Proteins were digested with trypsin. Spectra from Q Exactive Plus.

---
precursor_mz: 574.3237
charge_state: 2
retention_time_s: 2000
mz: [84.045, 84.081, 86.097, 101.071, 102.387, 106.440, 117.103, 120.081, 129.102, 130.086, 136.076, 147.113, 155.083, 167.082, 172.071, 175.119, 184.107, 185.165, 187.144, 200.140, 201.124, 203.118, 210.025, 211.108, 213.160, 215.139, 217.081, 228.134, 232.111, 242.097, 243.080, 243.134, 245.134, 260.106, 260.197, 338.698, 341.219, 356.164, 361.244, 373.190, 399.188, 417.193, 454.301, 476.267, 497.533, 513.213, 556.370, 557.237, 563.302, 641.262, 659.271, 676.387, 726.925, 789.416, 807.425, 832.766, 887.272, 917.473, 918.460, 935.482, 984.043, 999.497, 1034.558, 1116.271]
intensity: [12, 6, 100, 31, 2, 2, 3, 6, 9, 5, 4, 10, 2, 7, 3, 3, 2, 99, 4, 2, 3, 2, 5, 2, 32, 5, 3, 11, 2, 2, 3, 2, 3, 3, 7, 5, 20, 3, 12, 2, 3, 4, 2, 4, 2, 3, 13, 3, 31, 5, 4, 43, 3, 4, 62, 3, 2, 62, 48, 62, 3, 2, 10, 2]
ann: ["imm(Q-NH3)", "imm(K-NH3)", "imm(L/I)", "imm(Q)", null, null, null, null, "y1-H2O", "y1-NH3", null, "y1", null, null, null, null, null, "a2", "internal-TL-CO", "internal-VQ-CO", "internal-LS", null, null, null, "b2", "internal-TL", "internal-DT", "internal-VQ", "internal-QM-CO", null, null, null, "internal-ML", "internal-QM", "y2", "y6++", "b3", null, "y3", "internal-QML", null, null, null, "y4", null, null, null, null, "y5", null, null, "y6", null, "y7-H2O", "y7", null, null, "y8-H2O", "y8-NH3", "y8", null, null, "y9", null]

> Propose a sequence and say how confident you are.
IVQMLSDTLK (firm, 99%)

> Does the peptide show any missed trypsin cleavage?
No missed cleavages.

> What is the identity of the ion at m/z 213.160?
The signal at m/z 213.160 corresponds to b2, namely the first 2 residues (IV), charge 1+.

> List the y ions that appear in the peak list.
y1, y2, y3, y4, y5, y6, y7, y8 and y9.

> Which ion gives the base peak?
The peak at m/z 86.097 is the ion imm(L/I), which here means the immonium ion of leucine or isoleucine.